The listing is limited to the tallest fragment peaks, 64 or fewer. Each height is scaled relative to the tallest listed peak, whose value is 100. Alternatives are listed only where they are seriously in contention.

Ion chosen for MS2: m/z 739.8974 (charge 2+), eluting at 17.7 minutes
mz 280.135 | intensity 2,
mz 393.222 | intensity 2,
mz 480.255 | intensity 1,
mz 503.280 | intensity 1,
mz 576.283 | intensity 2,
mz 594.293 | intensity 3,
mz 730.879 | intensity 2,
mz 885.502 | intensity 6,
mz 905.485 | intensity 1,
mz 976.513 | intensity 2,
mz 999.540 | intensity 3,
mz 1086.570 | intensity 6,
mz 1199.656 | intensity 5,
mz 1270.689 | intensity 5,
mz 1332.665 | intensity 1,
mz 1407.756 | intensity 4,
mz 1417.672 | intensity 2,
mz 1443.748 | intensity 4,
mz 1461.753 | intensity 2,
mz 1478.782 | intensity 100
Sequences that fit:
1) AHAISNPTLANLEK (99%)
Modified residues: none | Calculated monoisotopic mass: 1477.7889 Da | Mass error: -5.8 ppm | Matched intensity: 95% | Bond coverage: 9 of 13 | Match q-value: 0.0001 | Protein's organism: Periconia digitata | Termini: one end was not made by the enzyme
Assigned peaks: 280.135 is b3 | 393.222 is b4 | 480.255 is b5 | 503.280 is y4 | 576.283 is b6-H2O | 594.293 is b6 | 730.879 is precursor-H2O^2+ | 885.502 is y8 | 905.485 is b9 | 976.513 is b10 | 999.540 is y9 | 1086.570 is y10 | 1199.656 is y11 | 1270.689 is y12 | 1332.665 is b13 | 1407.756 is y13 | 1478.782 is precursor

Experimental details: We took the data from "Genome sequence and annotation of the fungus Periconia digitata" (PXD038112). The analysed material came from Periconia digitata. The protease here was trypsin. Mass spectrometer used: timsTOF Pro.